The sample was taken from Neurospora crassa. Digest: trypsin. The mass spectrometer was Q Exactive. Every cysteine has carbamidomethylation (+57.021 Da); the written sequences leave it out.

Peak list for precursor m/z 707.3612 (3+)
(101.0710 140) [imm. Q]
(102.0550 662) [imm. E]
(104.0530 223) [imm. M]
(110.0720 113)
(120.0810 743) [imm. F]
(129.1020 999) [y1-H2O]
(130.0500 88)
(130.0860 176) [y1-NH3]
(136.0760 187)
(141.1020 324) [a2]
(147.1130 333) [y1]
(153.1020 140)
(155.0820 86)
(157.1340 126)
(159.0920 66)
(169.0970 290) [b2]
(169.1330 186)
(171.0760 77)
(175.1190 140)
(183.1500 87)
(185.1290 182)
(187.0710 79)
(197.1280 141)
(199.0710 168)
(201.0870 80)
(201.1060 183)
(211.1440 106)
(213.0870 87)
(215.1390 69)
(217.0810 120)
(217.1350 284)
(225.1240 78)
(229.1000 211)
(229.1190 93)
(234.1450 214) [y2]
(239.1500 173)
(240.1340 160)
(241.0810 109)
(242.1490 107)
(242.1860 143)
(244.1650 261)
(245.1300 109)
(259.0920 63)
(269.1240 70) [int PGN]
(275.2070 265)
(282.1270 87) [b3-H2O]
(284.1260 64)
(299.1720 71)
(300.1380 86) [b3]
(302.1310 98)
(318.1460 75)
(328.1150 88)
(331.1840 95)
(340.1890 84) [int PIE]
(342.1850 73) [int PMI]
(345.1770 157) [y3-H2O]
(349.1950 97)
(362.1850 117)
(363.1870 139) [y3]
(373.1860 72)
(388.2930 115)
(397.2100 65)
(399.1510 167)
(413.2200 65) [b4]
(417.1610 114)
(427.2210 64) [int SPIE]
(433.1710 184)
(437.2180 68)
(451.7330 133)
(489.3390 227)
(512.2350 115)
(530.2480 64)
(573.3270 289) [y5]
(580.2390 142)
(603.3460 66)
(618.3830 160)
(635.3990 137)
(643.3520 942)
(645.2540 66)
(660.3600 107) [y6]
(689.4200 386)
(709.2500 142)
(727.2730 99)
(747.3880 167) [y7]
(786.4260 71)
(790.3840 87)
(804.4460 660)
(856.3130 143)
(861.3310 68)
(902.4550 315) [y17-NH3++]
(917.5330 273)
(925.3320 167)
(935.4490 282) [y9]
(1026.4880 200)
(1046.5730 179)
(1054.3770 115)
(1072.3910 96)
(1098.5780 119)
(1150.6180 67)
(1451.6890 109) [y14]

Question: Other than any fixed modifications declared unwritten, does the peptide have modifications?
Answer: The answer is no.

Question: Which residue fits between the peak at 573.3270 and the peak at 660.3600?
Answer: It works out to 87.0330, which fits serine (S) (residue mass 87.0320).

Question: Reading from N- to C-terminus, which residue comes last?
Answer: Lysine [K].

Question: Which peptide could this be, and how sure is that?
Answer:
#1 APMIQKPGNTFGMSSPIESK (prob. 90%)

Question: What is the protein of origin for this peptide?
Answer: Arginase (aga-1, P33280), residues 22 to 41.

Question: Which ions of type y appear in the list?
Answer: y1, y2, y3, y5, y6, y7, y9 and y14.

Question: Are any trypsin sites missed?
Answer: None were missed.

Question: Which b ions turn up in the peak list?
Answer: b2, b3 and b4.